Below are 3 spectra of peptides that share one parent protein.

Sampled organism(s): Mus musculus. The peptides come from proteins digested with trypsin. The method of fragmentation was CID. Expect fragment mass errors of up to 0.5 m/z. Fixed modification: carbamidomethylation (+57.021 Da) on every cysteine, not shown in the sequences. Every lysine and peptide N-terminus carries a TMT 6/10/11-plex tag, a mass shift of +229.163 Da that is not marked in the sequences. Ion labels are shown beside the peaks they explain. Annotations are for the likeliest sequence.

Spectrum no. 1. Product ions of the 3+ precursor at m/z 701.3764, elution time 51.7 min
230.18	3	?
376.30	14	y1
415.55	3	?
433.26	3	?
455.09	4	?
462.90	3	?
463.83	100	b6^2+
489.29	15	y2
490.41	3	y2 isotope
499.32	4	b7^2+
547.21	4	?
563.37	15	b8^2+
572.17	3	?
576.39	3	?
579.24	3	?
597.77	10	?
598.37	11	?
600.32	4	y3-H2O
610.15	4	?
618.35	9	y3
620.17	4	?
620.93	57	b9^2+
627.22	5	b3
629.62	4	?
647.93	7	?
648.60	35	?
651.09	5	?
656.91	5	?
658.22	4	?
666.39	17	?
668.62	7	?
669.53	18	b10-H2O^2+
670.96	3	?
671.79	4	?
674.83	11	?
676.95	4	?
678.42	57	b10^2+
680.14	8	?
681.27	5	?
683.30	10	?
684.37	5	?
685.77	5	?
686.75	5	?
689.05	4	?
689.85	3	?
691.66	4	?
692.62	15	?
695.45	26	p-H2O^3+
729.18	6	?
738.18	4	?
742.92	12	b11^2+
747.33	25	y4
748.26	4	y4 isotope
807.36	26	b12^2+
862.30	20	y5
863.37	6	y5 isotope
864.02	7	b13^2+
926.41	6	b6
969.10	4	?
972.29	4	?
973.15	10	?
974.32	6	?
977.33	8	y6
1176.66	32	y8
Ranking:
- RQLPSDAQDDEELK 99%

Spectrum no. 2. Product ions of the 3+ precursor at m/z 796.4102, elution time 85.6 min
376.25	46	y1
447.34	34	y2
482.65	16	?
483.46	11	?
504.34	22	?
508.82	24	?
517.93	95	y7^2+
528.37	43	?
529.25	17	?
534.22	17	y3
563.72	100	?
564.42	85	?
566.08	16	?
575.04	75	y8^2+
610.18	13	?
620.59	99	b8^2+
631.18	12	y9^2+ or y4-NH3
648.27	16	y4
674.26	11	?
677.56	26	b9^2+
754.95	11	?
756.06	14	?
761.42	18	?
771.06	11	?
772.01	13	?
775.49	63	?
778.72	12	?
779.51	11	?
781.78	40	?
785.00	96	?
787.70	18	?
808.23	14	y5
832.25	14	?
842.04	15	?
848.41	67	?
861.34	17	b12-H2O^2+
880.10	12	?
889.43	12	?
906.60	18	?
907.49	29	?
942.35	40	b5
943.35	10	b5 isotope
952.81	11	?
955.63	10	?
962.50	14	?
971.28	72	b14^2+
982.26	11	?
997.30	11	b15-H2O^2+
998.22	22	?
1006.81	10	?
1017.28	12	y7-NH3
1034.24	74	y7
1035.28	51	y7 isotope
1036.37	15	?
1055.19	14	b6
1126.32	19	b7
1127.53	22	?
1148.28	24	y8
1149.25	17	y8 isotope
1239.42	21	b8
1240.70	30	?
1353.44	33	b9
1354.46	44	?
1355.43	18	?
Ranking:
- EFIYCLALNPECNSAK 99%

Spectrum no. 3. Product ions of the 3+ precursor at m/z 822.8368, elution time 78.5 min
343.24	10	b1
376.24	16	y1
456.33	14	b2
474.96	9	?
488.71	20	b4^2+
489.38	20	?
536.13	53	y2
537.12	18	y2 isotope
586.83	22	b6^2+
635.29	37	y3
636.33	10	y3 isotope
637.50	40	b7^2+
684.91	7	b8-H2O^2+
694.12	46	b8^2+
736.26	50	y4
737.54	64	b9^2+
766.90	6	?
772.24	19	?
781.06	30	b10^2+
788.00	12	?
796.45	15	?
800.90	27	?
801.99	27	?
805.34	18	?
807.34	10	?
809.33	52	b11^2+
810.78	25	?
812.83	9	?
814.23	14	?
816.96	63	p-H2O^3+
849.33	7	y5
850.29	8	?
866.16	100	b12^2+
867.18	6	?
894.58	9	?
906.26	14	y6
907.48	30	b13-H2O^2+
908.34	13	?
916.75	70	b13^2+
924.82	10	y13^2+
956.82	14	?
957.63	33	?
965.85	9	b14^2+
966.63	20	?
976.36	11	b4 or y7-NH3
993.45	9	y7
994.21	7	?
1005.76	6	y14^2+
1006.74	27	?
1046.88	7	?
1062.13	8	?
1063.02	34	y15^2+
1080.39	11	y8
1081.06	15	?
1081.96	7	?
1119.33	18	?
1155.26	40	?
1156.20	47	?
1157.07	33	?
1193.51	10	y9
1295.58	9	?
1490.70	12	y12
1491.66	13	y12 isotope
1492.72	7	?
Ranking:
- LLYKPVTLSSGLTVCK 99%

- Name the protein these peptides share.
  LON peptidase N-terminal domain and ring finger 2 (Lonrf2, F6ZE64).

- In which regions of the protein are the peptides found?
  LLYKPVTLSSGLTVCK (142-157), EFIYCLALNPECNSAK (280-295), RQLPSDAQDDEELK (398-411).

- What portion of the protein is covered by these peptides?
  Covered residues: 46/754 (6%).